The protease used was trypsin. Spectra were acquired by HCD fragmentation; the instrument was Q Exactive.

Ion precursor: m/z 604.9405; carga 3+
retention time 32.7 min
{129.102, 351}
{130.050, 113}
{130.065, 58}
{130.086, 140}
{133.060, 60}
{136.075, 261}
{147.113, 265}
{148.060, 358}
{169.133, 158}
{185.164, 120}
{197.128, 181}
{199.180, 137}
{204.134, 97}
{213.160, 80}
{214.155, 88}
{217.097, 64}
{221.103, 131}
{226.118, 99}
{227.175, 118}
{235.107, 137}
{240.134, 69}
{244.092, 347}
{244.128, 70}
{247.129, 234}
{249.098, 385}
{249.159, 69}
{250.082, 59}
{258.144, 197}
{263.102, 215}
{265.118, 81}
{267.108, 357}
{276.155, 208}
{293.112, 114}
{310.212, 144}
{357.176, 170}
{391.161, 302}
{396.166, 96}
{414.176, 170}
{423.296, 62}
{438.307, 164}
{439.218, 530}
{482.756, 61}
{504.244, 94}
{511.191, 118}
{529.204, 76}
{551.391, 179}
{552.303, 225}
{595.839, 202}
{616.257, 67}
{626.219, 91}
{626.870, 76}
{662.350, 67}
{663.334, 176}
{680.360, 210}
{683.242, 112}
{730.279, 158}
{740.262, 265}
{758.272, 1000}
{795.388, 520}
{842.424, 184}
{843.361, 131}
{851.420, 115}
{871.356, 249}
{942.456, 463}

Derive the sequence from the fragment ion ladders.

The 3+ precursor at m/z 604.9405 corresponds to a neutral mass of 1811.800 Da.

Starting from water plus a proton (19.018), the y series reads from the C-terminus:
y1 147.113: +128.095 = K
y2 276.155: +129.042 = E
y3 439.218: +163.063 = Y
y4 552.303: +113.085 = L/I
y5 680.360: +128.057 = Q
y6 795.388: +115.028 = D
y7 942.456: +147.068 = F
MH+ - last y ion: 870.35 = an unassigned stretch

Start at 1.007 (a proton) and follow the b series from the N-terminus:
b2 267.108: +266.101 = maybe E + H; order not shown
b3 414.176: +147.068 = F
b4 529.204: +115.028 = D
b? 758.272: +229.068 = maybe D + N; order not shown
b? 871.356: +113.084 = L/I

Putting the steps together: [266.101]FD[229.068]LFDQLYEK. This is not a full sequence. Mass does not tell L from I, so L stands for either.

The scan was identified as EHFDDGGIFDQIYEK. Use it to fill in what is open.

- EH: calculated 266.102, observed 266.101
- DGG: calculated 229.070, observed 229.068
The whole peptide comes to 1811.800 Da, against 1811.800 measured.

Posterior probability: 99%
Fragment matches: [(147.113, "y1"), (276.155, "y2"), (439.218, "y3"), (552.303, "y4"), (680.360, "y5"), (795.388, "y6"), (942.456, "y7"), (267.108, "b2"), (414.176, "b3"), (529.204, "b4"), (758.272, "b7"), (871.356, "b8"), (129.102, "y1-H2O"), (130.086, "y1-NH3"), (258.144, "y2-H2O"), (662.350, "y5-H2O"), (663.334, "y5-NH3"), (249.098, "b2-H2O"), (396.166, "b3-H2O"), (511.191, "b4-H2O"), (626.219, "b5-H2O"), (683.242, "b6-H2O"), (740.262, "b7-H2O"), (730.279, "a7"), (843.361, "a8"), (235.107, "int FD-CO"), (244.092, "int DQ"), (263.102, "int FD"), (265.118, "int YE-CO"), (293.112, "int YE"), (357.176, "int DQI"), (391.161, "int FDQ"), (504.244, "int IFDQ"), (136.075, "Y immonium")]